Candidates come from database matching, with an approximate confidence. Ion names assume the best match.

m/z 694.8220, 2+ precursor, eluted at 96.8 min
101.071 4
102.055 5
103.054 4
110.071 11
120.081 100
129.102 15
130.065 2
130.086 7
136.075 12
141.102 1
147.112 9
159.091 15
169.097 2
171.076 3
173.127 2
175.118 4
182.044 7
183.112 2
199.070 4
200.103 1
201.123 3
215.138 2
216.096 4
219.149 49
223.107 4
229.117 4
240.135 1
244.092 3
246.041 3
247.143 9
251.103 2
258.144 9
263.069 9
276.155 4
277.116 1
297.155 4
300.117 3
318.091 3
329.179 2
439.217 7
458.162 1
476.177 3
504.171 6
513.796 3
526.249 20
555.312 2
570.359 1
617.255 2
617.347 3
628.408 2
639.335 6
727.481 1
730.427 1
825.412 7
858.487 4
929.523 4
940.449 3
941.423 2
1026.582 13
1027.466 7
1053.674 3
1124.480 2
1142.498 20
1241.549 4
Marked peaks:
* 102.055 = imm. E
* 120.081 = imm. F
* 129.102 = y1-H2O
* 130.086 = y1-NH3
* 136.075 = imm. Y
* 147.112 = y1
* 159.091 = imm. W
* 173.127 = IS-CO internal
* 183.112 = IS-H2O internal
* 201.123 = IS internal
* 219.149 = a2
* 223.107 = SY-CO internal
* 247.143 = b2
* 251.103 = SY internal
* 258.144 = y2-H2O
* 276.155 = y2
* 318.091 = DSD internal
* 439.217 = y3
* 504.171 = DSDW internal
* 526.249 = y4
* 639.335 = y5
* 825.412 = y6
* 1027.466 = y8
* 1124.480 = y9-H2O
* 1142.498 = y9
Sequence: FVDSDWISYEK
P(correct): 99%
Modifications: none | Molecular formula: C65H89N13O21 | Calculated mass: 1387.6296 Da | Share of listed intensity explained: 71% | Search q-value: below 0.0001 | Source protein: Small ribosomal subunit protein uS9m (MEDL_66550, A0A8S3VC88) | Organism: Mytilus edulis
Looks chimeric with: DM[Oxidation]TPAQIDEILK (2+, m/z 695.35): b2 263.069, y5 617.347, y7 858.487, y8 929.523, y9 1026.582

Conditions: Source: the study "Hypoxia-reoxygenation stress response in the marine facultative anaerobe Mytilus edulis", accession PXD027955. The sample material stems from Mytilus edulis. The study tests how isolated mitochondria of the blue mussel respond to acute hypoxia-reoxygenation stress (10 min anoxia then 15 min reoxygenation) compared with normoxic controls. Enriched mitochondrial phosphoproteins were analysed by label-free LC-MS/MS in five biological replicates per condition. Sample details: material: digestive gland mitochondria; extract: phosphoprotein enrichment; treatment: hypoxia-reoxygenation (10 min anoxia, 15 min reoxygenation). Digestion protease: trypsin. Note that the instrument was Q Exactive.